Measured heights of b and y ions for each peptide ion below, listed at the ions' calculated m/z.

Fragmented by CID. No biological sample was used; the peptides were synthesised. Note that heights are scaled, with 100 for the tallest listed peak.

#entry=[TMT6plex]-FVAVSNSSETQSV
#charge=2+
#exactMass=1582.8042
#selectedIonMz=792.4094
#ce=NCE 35
|| m/z || intensité || attribution ||
|| 333.177 || 3 || y3 ||
|| 377.239 || 6 || b1 ||
|| 434.225 || 13 || y4 ||
|| 476.307 || 19 || b2 ||
|| 547.344 || 19 || b3 ||
|| 646.413 || 100 || b4 ||
|| 650.299 || 6 || y6 ||
|| 737.331 || 6 || y7 ||
|| 847.488 || 16 || b6 ||
|| 851.374 || 6 || y8 ||
|| 934.520 || 19 || b7 ||
|| 938.406 || 42 || y9 ||
|| 1021.552 || 16 || b8 ||
|| 1037.475 || 13 || y10 ||
|| 1108.512 || 13 || y11 ||
|| 1150.594 || 58 || b9 ||
|| 1207.580 || 3 || y12 ||
|| 1251.642 || 19 || b10 ||
|| 1379.700 || 3 || b11 ||

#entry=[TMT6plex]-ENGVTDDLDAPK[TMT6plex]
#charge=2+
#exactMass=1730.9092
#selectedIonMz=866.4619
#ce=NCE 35
|| m/z || intensité || attribution ||
|| 359.213 || 6 || b1 ||
|| 376.276 || 36 || y1 ||
|| 473.328 || 33 || y2 ||
|| 530.277 || 5 || b3 ||
|| 544.366 || 80 || y3 ||
|| 552.293 || 1 || y8²⁺ ||
|| 601.827 || 6 || y9²⁺ ||
|| 629.346 || 13 || b4 ||
|| 630.338 || 5 || y10²⁺ ||
|| 659.393 || 5 || y4 ||
|| 687.359 || 4 || y11²⁺ ||
|| 730.393 || 4 || b5 ||
|| 772.477 || 27 || y5 ||
|| 845.420 || 35 || b6 ||
|| 887.504 || 16 || y6 ||
|| 960.447 || 32 || b7 ||
|| 1002.531 || 4 || y7 ||
|| 1073.531 || 5 || b8 ||
|| 1103.578 || 10 || y8 ||
|| 1188.558 || 100 || b9 ||
|| 1202.647 || 2 || y9 ||
|| 1259.668 || 22 || y10 ||
|| 1356.648 || 3 || b11 ||
|| 1373.711 || 4 || y11 ||

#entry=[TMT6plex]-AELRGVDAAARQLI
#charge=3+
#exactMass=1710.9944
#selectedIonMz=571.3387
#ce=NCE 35
|| m/z || intensité || attribution ||
|| 301.207 || 4 || b1 ||
|| 336.214 || 2 || y6²⁺ ||
|| 350.221 || 12 || b4²⁺ ||
|| 378.732 || 1 || b5²⁺ ||
|| 428.266 || 3 || b6²⁺ ||
|| 429.246 || 2 || y8²⁺ ||
|| 430.250 || 41 || b2 ||
|| 485.780 || 100 || b7²⁺ ||
|| 521.298 || 8 || b8²⁺ ||
|| 529.346 || 3 || y4 ||
|| 543.334 || 7 || b3 ||
|| 556.817 || 8 || b9²⁺ ||
|| 585.341 || 7 || y11²⁺ ||
|| 592.335 || 12 || b10²⁺ ||
|| 600.383 || 5 || y5 ||
|| 641.883 || 96 || y12²⁺ ||
|| 670.386 || 10 || b11²⁺ ||
|| 671.420 || 8 || y6 ||
|| 706.404 || 2 || y13²⁺ ||
|| 742.457 || 78 || y7 ||
|| 857.484 || 7 || y8 ||
|| 1013.574 || 7 || y10 ||

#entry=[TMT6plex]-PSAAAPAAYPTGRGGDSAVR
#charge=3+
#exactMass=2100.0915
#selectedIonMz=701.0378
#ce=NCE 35
|| m/z || intensité || attribution ||
|| 331.167 || 1 || y7²⁺ ||
|| 345.224 || 1 || y3 ||
|| 414.255 || 6 || b2 ||
|| 432.257 || 39 || y4 ||
|| 485.292 || 5 || b3 ||
|| 488.252 || 2 || y10²⁺ ||
|| 536.778 || 2 || y11²⁺ ||
|| 556.329 || 12 || b4 ||
|| 604.305 || 4 || y6 ||
|| 618.310 || 3 || y12²⁺ ||
|| 627.366 || 24 || b5 ||
|| 653.829 || 3 || y13²⁺ ||
|| 661.326 || 10 || y7 ||
|| 689.347 || 9 || y14²⁺ ||
|| 720.893 || 6 || b13²⁺ ||
|| 737.873 || 14 || y15²⁺ ||
|| 749.404 || 2 || b14²⁺ ||
|| 773.392 || 9 || y16²⁺ ||
|| 777.915 || 3 || b15²⁺ ||
|| 795.456 || 8 || b7 ||
|| 808.911 || 14 || y17²⁺ ||
|| 835.428 || 100 || b16²⁺ ||
|| 844.429 || 10 || y18²⁺ ||
|| 866.493 || 13 || b8 ||
|| 874.449 || 1 || y9 ||
|| 878.944 || 3 || b17²⁺ ||
|| 887.945 || 9 || y19²⁺ ||
|| 914.463 || 17 || b18²⁺ ||
|| 963.997 || 19 || b19²⁺ ||
|| 975.497 || 4 || y10 ||
|| 1029.557 || 9 || b9 ||
|| 1072.549 || 1 || y11 ||
|| 1440.780 || 2 || b13 ||

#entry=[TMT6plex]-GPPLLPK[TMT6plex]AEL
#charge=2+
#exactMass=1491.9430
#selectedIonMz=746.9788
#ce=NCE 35
|| m/z || intensité || attribution ||
|| 287.192 || 16 || b1 ||
|| 384.244 || 4 || b2 ||
|| 393.750 || 3 || y5²⁺ ||
|| 555.360 || 3 || y8²⁺ ||
|| 581.392 || 25 || b7²⁺ ||
|| 594.381 || 28 || b4 ||
|| 603.887 || 67 || y9²⁺ ||
|| 616.910 || 24 || b8²⁺ ||
|| 681.431 || 100 || b9²⁺ ||
|| 689.440 || 5 || y4 ||
|| 707.465 || 55 || b5 ||
|| 786.492 || 84 || y5 ||
|| 899.576 || 19 || y6 ||
|| 1012.660 || 5 || y7 ||
|| 1109.713 || 13 || y8 ||
|| 1206.766 || 33 || y9 ||